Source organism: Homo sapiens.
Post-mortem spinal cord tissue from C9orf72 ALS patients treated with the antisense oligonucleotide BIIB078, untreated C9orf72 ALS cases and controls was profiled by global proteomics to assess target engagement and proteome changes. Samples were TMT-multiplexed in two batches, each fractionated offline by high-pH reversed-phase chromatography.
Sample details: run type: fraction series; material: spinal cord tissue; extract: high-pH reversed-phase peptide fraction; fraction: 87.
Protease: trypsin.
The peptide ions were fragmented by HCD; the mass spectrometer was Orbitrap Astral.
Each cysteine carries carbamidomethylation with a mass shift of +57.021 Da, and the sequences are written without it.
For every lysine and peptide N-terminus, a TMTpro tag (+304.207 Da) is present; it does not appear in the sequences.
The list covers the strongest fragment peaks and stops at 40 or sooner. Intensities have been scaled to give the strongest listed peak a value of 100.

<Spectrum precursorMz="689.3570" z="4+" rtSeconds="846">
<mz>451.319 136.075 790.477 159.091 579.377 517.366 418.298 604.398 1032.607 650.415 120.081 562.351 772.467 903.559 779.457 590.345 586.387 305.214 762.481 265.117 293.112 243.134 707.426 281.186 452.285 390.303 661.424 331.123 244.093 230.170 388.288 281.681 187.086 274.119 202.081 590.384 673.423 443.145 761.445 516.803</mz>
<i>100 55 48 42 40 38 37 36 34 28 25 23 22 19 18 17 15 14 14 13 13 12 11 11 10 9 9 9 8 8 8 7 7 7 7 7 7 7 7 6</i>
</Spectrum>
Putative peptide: IVSWLEYESSFSNEEAQK
Confidence in the match: 99%
Modified residues: only the fixed ones
Chemical formula: C112[13C]14H190N24[15N]4O40
Calculated monoisotopic mass: 2753.4045 Da
Share of listed intensity explained: 87%
Order not shown by the fragments: Y7-E14
Marked peaks: 120.081 (imm(F)); 136.075 (imm(Y)); 159.091 (imm(W)); 202.081 (int(SN)); 243.134 (int(LE)); 244.093 (int(NE)); 265.117 (int(EY-CO)); 274.119 (int(SW)); 281.681 (y2-NH3++); 293.112 (int(EY)); 305.214 (intact tag); 331.123 (int(SNE)); 390.303 (a1); 418.298 (b1); 451.319 (y1); 517.366 (b2); 562.351 (y2-NH3); 579.377 (y2); 586.387 (b3-H2O); 604.398 (b3); 650.415 (y3); 761.445 (y4-H2O); 762.481 (a4); 772.467 (b4-H2O); 779.457 (y4); 790.477 (b4); 903.559 (b5); 1032.607 (b6)